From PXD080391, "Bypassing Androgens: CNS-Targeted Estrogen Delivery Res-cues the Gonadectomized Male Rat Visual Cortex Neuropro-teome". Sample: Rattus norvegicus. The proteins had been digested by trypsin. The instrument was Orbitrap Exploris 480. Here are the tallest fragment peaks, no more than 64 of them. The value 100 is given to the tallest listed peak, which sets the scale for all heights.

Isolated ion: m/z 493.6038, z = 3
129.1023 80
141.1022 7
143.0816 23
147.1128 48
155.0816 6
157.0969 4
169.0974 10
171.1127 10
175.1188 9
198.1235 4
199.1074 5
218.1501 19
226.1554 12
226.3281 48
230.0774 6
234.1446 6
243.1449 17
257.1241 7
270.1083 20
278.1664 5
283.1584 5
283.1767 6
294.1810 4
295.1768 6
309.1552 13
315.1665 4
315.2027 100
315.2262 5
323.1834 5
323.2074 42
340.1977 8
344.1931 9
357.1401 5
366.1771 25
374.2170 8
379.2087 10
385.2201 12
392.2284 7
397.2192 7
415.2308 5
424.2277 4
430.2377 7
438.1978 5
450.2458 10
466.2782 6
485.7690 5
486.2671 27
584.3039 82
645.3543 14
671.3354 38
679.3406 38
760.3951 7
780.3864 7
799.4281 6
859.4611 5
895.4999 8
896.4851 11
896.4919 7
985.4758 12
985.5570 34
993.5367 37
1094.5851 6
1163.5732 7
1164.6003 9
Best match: AANKTPPKSPGDPAK (confidence 99%)
Monoisotopic mass: 1477.7889 Da | Share of listed intensity explained: 65% | Backbone bonds with an ion: 11 of 14 | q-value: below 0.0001 | Organism: Rattus norvegicus | Order taken from the database: P10-D12
Peak assignments:
129.1023 80 y1-H2O
141.1022 7 internal PA-CO
143.0816 23 b2
147.1128 48 y1
155.0816 6 internal PG
157.0969 4 ?
169.0974 10 internal PA
171.1127 10 internal TP-CO
175.1188 9 ?
198.1235 4 ?
199.1074 5 internal TP
218.1501 19 y2
226.1554 12 internal PK
226.3281 48 ?
230.0774 6 ?
234.1446 6 ?
243.1449 17 internal NK
257.1241 7 b3
270.1083 20 internal PGD
278.1664 5 ?
283.1584 5 b6-H2O++
283.1767 6 ?
294.1810 4 ?
295.1768 6 ?
309.1552 13 ?
315.1665 4 ?
315.2027 100 y3
315.2262 5 ?
323.1834 5 ?
323.2074 42 internal PPK
340.1977 8 ?
344.1931 9 internal NKT
357.1401 5 internal SPGD
366.1771 25 ?
374.2170 8 ?
379.2087 10 ?
385.2201 12 b4
392.2284 7 ?
397.2192 7 ?
415.2308 5 internal ANKT
424.2277 4 ?
430.2377 7 ?
438.1978 5 internal PGDPA
450.2458 10 ?
466.2782 6 ?
485.7690 5 ?
486.2671 27 b5
584.3039 82 y6
645.3543 14 ?
671.3354 38 y7
679.3406 38 ?
760.3951 7 ?
780.3864 7 ?
799.4281 6 y8
859.4611 5 ?
895.4999 8 b9
896.4851 11 y9
896.4919 7 ?
985.4758 12 ?
985.5570 34 ?
993.5367 37 y10
1094.5851 6 y11
1163.5732 7 ?
1164.6003 9 b12